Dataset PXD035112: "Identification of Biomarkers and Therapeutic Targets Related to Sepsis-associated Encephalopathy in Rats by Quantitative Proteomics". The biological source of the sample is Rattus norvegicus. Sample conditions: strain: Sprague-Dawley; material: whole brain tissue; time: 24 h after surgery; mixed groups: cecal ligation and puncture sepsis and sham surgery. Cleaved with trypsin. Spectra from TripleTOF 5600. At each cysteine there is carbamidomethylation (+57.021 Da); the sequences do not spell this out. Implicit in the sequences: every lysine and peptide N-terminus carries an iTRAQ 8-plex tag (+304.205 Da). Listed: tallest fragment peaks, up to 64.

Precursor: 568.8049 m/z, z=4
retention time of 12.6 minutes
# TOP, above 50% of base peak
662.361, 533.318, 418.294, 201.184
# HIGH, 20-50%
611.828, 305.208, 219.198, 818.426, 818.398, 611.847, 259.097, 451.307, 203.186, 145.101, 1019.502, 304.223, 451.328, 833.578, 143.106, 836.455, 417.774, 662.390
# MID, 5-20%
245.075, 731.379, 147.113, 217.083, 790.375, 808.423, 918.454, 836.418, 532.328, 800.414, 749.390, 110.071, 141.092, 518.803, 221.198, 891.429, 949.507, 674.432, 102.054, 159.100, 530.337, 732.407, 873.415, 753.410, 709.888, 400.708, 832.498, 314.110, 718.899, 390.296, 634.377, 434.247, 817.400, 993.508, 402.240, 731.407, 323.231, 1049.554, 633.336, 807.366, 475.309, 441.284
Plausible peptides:
1) IDESSLTGESDQVRK | secure
Molecular formula: C81[13C]14H162N26[15N]2O35
Calculated monoisotopic mass: 2271.2168 Da
Precursor mass error: -11.6 ppm
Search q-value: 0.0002
Protein match: Plasma membrane calcium-transporting ATPase 2 (Atp2b2, P11506)
Protein's organism: Rattus norvegicus
Order not fixed by the main ion series: G8-E9, S10-D11, Q12-K15
Ion assignments:
m/z 102.054: imm. E
m/z 305.208: cleaved tag
m/z 390.296: a1
m/z 417.774: y4(2+)
m/z 418.294: b1
m/z 518.803: y6(2+)
m/z 533.318: b2
m/z 611.828: y8(2+)
m/z 662.361: b3
m/z 709.888: y10-H2O(2+)
m/z 718.899: y10(2+)
m/z 731.379: b4-H2O
m/z 749.390: b4
m/z 753.410: y11-H2O(2+)
m/z 836.418: b5
m/z 949.507: b6